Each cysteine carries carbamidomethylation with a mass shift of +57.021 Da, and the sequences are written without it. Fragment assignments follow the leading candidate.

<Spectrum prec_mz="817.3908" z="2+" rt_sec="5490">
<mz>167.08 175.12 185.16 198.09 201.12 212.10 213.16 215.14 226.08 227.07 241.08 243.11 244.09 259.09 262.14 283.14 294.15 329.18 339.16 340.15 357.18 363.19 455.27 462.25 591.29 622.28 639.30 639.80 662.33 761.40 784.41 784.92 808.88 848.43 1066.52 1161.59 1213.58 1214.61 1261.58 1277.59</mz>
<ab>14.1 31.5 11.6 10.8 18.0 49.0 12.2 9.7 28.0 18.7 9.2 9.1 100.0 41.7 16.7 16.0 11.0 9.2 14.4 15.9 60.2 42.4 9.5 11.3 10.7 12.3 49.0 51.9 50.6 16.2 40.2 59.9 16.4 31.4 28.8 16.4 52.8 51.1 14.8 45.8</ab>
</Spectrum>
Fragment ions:
  262.14 y2 +DK
  363.19 y3 +T
  462.25 y4 +V
  591.29 y5 +E
  662.33 y6 +A
  761.40 y7 +V
  848.43 y8 +S
  1066.52 y10 +AM(ox)
  1277.59 y12 +PN
  244.09 b2 +QD
  357.18 b3 +L
  639.30 b6 +PNA
  226.08 b2-H2O
  227.07 b2-NH3
  339.16 b3-H2O
  340.15 b3-NH3
  622.28 b6-NH3
  329.18 a3
  808.88 prec-NH3++
  201.12 int VT
  212.10 int PN
  283.14 int PNA
Peptide candidates:
1. QDLPNAM(ox)SVAEVTDK	0.99
Formula: C67H112N18O27S
Theoretical neutral mass: 1632.7665 Da
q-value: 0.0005
Observed mass: 1632.767 Da

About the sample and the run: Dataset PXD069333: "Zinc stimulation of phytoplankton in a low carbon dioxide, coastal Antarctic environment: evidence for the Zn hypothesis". The sample: organism: marine phytoplankton community (marine metagenome); material: seawater particulate biomass on GFF filter; setting: coastal Antarctic surface ocean, shipboard incubation. Peptides were generated by digestion with trypsin. The instrument was Orbitrap Fusion.